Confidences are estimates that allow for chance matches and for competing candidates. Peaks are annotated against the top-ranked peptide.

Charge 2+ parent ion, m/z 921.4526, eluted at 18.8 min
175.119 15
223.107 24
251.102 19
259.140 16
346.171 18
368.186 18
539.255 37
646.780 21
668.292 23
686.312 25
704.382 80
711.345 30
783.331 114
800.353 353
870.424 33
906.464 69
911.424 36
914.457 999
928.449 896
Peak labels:
  175.119 y1
  668.292 y4
  928.449 y6
  914.457 b9
  911.424 y6-NH3
Best match: IHGGAHLNNFLFWC(cam)R
Match confidence: outside chance
Measured neutral mass: 1840.891 Da

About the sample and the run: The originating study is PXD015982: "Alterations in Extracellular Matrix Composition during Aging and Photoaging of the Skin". The sample material stems from Homo sapiens. Conditions of this sample: material: skin, forearm (sun-exposed). The peptides result from digestion with trypsin. Mass spectrometer used: LTQ Orbitrap Velos.